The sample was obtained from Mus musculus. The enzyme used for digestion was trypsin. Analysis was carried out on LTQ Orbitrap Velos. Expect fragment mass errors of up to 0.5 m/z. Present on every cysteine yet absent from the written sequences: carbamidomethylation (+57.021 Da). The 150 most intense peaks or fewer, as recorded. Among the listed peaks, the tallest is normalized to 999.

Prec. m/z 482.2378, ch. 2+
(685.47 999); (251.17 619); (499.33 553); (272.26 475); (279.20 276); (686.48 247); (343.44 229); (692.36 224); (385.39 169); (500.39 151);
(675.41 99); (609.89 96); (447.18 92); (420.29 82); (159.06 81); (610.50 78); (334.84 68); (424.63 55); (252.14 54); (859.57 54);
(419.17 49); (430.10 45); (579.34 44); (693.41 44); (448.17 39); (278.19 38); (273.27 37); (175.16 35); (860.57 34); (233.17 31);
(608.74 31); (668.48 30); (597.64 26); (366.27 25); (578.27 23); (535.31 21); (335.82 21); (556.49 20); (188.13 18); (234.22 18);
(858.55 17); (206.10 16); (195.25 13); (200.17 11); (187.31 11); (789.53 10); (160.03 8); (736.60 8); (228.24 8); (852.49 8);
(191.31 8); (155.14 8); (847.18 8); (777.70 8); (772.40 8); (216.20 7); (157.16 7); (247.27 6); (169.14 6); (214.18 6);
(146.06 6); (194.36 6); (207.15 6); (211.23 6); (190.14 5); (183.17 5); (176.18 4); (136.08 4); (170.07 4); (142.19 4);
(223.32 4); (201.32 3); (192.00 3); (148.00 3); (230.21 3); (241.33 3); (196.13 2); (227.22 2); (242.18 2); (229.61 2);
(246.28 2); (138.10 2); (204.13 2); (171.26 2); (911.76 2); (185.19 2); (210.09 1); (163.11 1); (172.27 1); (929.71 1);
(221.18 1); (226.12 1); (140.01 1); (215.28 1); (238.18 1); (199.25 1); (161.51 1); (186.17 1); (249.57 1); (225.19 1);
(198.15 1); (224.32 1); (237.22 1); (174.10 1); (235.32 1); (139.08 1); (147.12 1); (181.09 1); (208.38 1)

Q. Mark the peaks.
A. imm(W) at 159.06, y(1) at 175.16, a(2) at 251.17, y(2) at 272.26, b(2) at 279.20, y(5)++ at 343.44, y(3) at 385.39, b(3)-H2O at 447.18, y(4) at 499.33, y(4) M+1 at 500.39, b(4) at 579.34, y(5)-NH3 at 668.48, b(5)-NH3 at 675.41, y(5) at 685.47, y(5) M+1 at 686.48, b(5) at 692.36, b(5) M+1 at 693.41

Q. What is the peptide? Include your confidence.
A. DYWNLPR (0.99)

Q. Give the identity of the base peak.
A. m/z 685.47 is assigned as y(5), that is, the last 5 residues (WNLPR), charge 1+.

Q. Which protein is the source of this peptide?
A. Predicted gene, 56924 (Gm56924, A0A8V5KY98), residues 133 to 139.

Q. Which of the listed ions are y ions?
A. y1, y2, y3, y4 and y5.

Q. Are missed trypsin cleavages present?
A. No missed cleavages.